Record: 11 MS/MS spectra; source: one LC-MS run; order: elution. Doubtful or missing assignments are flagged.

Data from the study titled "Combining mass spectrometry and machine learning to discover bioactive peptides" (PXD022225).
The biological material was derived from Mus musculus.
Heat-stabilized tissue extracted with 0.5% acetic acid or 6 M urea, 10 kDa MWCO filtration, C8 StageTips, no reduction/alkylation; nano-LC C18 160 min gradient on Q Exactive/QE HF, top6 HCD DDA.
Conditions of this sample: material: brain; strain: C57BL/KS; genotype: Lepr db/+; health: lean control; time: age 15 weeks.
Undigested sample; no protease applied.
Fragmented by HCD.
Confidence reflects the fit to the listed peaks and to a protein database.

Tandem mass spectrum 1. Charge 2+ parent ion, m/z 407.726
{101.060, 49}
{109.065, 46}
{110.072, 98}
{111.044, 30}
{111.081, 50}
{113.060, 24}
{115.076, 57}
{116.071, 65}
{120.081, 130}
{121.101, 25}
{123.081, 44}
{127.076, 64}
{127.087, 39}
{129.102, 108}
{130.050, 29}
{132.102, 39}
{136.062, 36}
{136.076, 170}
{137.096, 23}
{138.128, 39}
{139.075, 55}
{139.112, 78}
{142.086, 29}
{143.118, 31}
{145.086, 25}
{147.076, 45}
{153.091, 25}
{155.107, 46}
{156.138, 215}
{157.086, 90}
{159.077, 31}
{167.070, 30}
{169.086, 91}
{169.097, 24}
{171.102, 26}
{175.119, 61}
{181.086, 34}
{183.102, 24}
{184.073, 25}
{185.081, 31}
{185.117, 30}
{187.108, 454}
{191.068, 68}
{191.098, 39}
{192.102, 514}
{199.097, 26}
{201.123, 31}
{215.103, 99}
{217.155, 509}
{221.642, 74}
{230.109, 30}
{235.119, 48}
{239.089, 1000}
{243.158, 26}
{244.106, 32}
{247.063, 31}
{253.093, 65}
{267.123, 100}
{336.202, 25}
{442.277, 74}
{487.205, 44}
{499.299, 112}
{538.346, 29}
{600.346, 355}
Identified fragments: 175.119 (y1 +R) | 442.277 (y4 +PGL) | 221.642 (y4++) | 499.299 (y5 +G) | 600.346 (y6 +T) | 215.103 (b2 +DV) | 187.108 (a2)
Proposed sequence: DVTGPGLR
Posterior probability: 50%

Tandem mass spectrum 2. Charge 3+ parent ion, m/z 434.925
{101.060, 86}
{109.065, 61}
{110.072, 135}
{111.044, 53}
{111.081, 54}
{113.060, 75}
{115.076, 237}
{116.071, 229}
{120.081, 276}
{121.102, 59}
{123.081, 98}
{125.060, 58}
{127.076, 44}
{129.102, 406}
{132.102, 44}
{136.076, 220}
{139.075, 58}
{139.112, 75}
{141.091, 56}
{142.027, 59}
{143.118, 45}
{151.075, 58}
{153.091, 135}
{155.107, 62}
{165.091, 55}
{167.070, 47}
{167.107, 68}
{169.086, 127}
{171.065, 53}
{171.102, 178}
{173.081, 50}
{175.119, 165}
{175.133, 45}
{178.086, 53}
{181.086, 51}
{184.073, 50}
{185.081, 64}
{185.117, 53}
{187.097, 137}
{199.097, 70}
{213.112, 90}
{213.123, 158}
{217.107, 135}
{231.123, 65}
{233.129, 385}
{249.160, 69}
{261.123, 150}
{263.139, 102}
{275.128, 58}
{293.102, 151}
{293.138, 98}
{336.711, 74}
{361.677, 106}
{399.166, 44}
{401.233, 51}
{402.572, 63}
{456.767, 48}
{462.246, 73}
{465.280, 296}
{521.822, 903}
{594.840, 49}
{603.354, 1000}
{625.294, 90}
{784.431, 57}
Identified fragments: 175.119 (y1 +R) | 336.711 (y5++) | 401.233 (y6++ +E) | 465.280 (y7++ +K) | 521.822 (y8++ +L) | 603.354 (y9++ +Y) | 402.572 (y9+++) | 261.123 (b2 +PY) | 784.431 (y6-NH3) | 456.767 (y7-NH3++) | 594.840 (y9-NH3++) | 233.129 (a2) | 136.076 (imm(Y))
Proposed sequence: PYLKEVIRER
Posterior probability: 98%

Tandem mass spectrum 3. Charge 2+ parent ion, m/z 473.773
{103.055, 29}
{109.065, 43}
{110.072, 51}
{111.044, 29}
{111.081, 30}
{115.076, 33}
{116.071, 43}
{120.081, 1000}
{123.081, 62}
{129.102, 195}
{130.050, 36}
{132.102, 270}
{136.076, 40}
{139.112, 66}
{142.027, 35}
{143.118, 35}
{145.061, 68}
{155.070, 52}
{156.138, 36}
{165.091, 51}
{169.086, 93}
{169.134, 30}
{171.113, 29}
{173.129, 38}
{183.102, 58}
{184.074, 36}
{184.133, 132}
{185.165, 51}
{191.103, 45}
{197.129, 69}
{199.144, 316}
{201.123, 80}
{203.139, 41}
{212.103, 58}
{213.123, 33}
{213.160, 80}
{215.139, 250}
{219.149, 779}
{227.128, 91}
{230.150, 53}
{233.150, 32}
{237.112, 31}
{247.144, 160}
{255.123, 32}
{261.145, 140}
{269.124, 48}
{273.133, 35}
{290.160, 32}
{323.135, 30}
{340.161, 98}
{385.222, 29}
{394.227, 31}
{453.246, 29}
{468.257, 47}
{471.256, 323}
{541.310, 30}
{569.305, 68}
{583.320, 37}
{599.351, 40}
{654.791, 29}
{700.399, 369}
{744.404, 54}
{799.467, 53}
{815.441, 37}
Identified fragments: 132.102 (y1 +L) | 203.139 (y2 +A) | 471.256 (y5 +PNG) | 599.351 (y6 +K) | 700.399 (y7 +T) | 799.467 (y8 +V) | 247.144 (b2 +FV) | 744.404 (b7) | 815.441 (b8 +A) | 219.149 (a2) | 173.129 (internal VT-CO) | 201.123 (internal VT) | 212.103 (internal PN) | 230.150 (internal TK) | 269.124 (internal PNG) | 340.161 (internal PNGA) | 120.081 (imm(F))
Proposed sequence: FVTKPNGAL
Posterior probability: 98%

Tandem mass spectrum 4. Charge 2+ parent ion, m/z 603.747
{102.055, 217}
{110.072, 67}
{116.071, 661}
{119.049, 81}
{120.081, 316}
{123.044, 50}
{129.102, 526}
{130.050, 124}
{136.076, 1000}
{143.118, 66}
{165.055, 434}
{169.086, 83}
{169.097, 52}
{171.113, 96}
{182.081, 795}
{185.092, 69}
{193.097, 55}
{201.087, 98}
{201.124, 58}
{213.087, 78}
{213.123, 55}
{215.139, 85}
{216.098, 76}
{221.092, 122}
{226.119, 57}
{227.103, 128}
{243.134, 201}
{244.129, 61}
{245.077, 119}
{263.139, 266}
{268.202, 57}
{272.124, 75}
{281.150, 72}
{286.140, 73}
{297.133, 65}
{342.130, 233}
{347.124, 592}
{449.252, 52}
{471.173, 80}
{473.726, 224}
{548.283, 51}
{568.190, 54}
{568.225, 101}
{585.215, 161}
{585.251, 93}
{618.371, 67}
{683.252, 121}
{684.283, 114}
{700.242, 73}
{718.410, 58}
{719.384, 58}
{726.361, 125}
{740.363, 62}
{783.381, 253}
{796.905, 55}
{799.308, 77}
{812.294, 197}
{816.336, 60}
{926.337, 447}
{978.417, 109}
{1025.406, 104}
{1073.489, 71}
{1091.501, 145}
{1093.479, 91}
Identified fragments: -
Proposed sequence: unidentified

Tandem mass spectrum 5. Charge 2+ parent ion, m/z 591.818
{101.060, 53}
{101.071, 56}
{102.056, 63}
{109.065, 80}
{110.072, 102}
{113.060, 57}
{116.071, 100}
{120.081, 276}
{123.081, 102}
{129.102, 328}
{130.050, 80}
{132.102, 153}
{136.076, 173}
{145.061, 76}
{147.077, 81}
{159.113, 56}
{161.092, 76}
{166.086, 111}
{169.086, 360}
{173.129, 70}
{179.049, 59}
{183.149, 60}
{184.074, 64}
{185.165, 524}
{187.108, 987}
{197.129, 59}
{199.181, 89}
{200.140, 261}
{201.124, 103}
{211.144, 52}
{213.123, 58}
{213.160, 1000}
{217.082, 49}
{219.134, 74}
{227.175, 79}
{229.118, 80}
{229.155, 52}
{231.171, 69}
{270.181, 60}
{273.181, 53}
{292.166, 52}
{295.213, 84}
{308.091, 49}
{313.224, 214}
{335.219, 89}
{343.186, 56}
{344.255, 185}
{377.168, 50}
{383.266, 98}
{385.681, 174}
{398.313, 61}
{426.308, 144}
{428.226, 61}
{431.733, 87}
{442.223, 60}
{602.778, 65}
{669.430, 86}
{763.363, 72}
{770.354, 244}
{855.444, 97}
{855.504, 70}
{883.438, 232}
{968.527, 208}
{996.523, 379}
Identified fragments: -
Proposed sequence: no reliable match

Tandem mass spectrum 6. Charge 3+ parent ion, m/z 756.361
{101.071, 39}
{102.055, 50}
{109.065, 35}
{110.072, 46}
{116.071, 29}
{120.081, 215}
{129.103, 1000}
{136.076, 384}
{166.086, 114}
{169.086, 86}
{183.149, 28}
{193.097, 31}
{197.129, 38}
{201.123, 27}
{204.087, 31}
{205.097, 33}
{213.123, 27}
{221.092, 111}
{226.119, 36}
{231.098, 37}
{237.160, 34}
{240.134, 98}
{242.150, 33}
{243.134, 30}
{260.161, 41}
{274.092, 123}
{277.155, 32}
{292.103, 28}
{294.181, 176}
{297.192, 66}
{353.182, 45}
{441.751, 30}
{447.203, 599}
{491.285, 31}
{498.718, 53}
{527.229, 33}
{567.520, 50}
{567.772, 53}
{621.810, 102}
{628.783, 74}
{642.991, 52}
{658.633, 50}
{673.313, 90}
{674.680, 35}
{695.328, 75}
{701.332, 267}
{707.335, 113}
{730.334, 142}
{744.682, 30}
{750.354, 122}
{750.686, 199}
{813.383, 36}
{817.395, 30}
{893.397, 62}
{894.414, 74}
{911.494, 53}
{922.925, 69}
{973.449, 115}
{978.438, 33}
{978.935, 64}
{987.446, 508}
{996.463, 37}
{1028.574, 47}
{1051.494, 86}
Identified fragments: 166.086 (y1 +F) | 294.181 (y2 +K) | 498.718 (b9++) | 527.229 (b10++ +G) | 894.414 (b17++) | 922.925 (b18++ +G) | 987.446 (b19++ +E) | 1051.494 (b20++ +K) | 277.155 (y2-NH3) | 978.438 (b19-H2O++) | 978.935 (b19-NH3++) | 750.354 (parent-H2O+++) | 750.686 (parent-NH3+++) | 101.071 (imm(Q)) | 102.055 (imm(E)) | 110.072 (imm(H)) | 120.081 (imm(F)) | 136.076 (imm(Y))
Proposed sequence: [-17.0265]-QGGDFTRHNGTGGRSIYGEKF
Posterior probability: 90%

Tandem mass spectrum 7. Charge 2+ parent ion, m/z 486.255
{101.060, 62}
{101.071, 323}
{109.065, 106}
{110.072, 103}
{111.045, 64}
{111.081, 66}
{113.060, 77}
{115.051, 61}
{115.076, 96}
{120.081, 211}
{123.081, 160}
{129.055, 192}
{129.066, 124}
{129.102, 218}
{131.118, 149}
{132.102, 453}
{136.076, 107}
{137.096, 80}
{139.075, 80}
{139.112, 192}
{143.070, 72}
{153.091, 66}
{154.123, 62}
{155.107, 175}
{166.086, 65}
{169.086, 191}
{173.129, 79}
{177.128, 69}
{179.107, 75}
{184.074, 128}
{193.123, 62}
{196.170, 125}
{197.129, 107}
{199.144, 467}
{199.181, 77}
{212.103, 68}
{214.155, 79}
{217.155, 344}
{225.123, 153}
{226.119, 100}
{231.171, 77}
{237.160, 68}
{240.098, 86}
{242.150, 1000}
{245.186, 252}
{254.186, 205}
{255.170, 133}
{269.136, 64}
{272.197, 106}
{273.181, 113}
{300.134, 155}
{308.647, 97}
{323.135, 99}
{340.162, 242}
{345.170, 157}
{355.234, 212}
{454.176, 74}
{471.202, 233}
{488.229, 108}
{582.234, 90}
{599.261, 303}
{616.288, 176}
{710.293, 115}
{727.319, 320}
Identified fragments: 132.102 (y1 +I) | 245.186 (y2 +L) | 212.103 (b2 +NP) | 340.162 (b3 +Q) | 471.202 (b4 +M) | 599.261 (b5 +Q) | 727.319 (b6 +Q) | 355.234 (y3-H2O) | 323.135 (b3-NH3) | 454.176 (b4-NH3) | 582.234 (b5-NH3) | 710.293 (b6-NH3) | 101.071 (imm(Q))
Proposed sequence: NPQMQQLI
Posterior probability: 95%

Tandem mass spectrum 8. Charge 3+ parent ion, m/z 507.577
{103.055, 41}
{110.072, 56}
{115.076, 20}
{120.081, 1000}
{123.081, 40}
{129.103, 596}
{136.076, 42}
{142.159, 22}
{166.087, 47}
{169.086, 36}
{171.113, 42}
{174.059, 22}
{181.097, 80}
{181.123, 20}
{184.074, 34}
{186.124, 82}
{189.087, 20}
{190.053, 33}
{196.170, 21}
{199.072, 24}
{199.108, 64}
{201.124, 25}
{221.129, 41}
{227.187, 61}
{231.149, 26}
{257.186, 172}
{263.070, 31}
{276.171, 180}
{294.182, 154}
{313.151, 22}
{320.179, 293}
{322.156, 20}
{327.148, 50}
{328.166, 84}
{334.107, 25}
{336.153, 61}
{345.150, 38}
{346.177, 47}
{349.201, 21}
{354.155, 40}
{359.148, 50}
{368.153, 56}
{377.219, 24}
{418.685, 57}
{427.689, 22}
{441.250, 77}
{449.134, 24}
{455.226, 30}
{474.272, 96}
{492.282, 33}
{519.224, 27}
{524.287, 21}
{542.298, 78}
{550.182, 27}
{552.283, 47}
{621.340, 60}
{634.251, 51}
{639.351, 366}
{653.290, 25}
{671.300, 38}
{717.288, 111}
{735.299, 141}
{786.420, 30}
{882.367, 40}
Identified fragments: 166.087 (y1 +F) | 294.182 (y2 +K) | 441.250 (y3 +F) | 221.129 (y3++) | 542.298 (y4 +T) | 639.351 (y5 +P) | 320.179 (y5++) | 786.420 (y6 +F) | 186.124 (b2 +GK) | 519.224 (b5 +GEM[+15.9949]) | 634.251 (b6 +D) | 735.299 (b7 +T) | 368.153 (b7++) | 882.367 (b8 +F) | 276.171 (y2-H2O) | 524.287 (y4-H2O) | 621.340 (y5-H2O) | 455.226 (b5-CH4SO) | 671.300 (b7-CH4SO) | 717.288 (b7-H2O) | 359.148 (b7-H2O++) | 171.113 (internal PT-CO) | 181.097 (internal PT-H2O) | 199.108 (internal PT) | 263.070 (internal M[+15.9949]D) | 328.166 (internal TFP-H2O) | 334.107 (internal GEM[+15.9949]) | 346.177 (internal TFP) | 377.219 (internal TFK) | 449.134 (internal GEM[+15.9949]D) | 474.272 (internal PTFK) | 120.081 (imm(F))
Proposed sequence: GKGEM[+15.9949]DTFPTFKF
Posterior probability: 99%

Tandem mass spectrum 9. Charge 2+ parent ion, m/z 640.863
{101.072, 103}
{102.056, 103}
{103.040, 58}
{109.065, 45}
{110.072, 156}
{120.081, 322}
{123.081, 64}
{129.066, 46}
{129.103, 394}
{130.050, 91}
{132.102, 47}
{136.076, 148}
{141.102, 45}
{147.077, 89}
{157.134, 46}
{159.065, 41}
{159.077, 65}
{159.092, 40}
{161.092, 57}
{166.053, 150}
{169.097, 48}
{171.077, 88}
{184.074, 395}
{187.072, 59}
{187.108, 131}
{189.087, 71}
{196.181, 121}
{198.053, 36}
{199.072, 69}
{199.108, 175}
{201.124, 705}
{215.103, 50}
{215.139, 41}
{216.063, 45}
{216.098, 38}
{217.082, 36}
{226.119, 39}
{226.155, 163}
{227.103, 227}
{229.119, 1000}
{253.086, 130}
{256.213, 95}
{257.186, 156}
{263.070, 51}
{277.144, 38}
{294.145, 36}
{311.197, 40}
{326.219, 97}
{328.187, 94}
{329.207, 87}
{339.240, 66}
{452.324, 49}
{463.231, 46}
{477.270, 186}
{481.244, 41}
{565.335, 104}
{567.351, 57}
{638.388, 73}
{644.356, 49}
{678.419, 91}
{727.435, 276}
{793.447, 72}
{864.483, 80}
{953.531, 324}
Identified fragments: -
Proposed sequence: unassigned

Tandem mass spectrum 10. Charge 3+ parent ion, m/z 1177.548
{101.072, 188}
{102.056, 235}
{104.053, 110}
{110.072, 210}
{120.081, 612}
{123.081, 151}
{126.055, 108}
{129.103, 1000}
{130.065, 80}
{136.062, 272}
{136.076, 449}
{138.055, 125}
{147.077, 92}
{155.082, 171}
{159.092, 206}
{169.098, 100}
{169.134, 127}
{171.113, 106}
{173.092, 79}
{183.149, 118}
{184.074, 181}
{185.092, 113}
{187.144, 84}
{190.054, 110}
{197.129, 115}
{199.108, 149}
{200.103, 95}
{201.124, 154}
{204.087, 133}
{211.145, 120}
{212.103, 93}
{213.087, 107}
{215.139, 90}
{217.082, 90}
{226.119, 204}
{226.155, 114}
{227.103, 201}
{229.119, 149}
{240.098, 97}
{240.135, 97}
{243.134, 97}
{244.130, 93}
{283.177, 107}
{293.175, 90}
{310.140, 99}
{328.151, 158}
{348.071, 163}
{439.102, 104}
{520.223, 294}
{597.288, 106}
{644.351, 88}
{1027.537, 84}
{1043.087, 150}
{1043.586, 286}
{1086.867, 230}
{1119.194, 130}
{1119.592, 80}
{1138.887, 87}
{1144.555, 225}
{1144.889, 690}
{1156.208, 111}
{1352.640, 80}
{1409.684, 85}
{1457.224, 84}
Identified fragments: -
Proposed sequence: not identified

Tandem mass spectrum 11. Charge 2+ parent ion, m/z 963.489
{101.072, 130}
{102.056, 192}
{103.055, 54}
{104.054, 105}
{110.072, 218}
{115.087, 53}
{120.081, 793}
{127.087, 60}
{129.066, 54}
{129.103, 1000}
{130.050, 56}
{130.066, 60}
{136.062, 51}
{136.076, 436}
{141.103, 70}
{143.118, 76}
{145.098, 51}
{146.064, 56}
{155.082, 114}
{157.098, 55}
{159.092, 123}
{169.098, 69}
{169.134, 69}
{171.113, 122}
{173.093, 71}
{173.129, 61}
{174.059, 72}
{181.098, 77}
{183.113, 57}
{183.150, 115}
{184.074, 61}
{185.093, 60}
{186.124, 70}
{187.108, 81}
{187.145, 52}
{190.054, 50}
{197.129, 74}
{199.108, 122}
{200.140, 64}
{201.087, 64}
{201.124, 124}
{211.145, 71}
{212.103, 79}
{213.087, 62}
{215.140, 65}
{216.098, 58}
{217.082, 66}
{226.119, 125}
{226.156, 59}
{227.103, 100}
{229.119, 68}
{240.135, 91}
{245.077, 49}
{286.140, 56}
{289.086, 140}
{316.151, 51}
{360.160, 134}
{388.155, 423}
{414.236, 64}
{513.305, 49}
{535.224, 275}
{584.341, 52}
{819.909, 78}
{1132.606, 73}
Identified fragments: 1132.606 (y12) | 174.059 (b1 +[+42.0106]-M) | 289.086 (b2 +D) | 388.155 (b3 +V) | 535.224 (b4 +F) | 146.064 (a1) | 360.160 (a3) | 286.140 (internal EGV) | 414.236 (internal KEGV) | 102.056 (imm(E)) | 104.054 (imm(M)) | 120.081 (imm(F))
Proposed sequence: [+42.0106]-MDVFMKGLSMAKEGVVAA
Posterior probability: 90%